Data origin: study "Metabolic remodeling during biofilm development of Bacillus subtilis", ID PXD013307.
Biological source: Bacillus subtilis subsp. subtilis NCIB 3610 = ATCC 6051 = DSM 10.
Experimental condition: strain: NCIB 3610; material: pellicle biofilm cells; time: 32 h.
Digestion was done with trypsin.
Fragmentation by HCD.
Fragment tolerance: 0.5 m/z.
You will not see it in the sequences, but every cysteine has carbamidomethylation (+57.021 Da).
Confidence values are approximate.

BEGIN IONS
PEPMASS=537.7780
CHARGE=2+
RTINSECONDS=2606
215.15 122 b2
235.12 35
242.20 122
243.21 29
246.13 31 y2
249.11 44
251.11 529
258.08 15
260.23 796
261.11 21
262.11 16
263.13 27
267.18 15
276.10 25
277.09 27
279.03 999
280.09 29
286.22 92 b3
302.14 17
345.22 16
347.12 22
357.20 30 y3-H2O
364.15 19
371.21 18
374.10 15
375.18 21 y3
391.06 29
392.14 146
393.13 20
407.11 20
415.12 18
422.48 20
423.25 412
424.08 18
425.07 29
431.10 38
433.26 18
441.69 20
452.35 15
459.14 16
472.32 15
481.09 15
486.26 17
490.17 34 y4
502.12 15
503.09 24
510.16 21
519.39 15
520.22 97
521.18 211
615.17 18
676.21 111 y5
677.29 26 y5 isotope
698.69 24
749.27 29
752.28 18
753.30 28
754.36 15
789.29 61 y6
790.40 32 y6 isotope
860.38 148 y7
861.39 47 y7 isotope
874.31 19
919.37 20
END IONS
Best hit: DVALWDEVK [high]
Modified residues: none
Formula: C49H75N11O16
Monoisotopic mass: 1073.5393 Da
Share of listed intensity explained: 15%
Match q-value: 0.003
Protein match: Phosphate import ATP-binding protein PstB 1 (pstB1, P46342)
Protein positions: 139-147
Neutral mass: 1073.541 Da
Residues whose order the peaks leave open: D1-V2, V8-K9